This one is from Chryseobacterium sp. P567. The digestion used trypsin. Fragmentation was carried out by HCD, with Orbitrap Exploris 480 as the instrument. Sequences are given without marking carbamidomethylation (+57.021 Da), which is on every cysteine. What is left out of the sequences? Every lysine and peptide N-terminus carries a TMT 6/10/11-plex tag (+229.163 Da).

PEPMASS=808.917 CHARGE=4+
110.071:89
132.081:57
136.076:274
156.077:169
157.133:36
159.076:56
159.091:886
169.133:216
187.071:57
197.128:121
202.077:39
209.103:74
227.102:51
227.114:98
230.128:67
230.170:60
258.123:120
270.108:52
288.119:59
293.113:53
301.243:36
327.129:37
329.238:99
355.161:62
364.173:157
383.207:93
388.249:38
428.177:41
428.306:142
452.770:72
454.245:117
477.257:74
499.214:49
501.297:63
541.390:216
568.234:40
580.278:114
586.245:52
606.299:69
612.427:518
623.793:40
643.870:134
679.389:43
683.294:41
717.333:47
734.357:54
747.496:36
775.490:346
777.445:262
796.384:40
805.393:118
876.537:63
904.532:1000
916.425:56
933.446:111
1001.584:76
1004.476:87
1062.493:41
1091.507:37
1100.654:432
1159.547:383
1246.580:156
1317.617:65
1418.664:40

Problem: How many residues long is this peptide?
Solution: 28 residues.

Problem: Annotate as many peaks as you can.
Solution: y1 +H (156.08), y2 +A (227.11), y3 +H (364.17), y4 +I (477.26), y5 +E (606.30), y6 +Q (734.36), y7 +A (805.39), y8 +Q (933.45), y9 +E (1062.49), y10 +P (1159.55), y10^2 (580.28), y11 +S (1246.58), y11^2 (623.79), y12 +A (1317.62), y13 +T (1418.66), b1 +V (329.24), b2 +V (428.31), b3 +I (541.39), b4 +A (612.43), b5 +Y (775.49), b6 +E (904.53), b7 +P (1001.58), b8 +V (1100.65), y2-H2O (209.10), y6-NH3 (717.33), y8-NH3 (916.43), a1 (301.24), a5 (747.50), a6 (876.54), int GT (159.08), int PV-CO (169.13), int GE (187.07), int PV (197.13), int EP (227.10), int WA-CO (230.13), int WA (258.12), int TGE-H2O (270.11), int TGE (288.12), int YE (293.11), int PEQ (355.16), int PVW (383.21), int PVWA (454.25), int PEQAQE (683.29), imm H (110.07), imm Y (136.08), imm W (159.09), tag ion (230.17)

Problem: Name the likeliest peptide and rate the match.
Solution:
- VVIAYEPVWAIGTGETASPEQAQEIHAH [confident, 99%]

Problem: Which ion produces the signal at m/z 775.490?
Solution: The ion b5 gives the peak at m/z 775.490; it corresponds to the first 5 residues (VVIAY), charge 1+.

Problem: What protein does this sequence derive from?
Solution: Triosephosphate isomerase (tpiA, A0A4U8VS84, Chryseobacterium indologenes), residues 163 to 190.

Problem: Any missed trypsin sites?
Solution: Zero missed sites.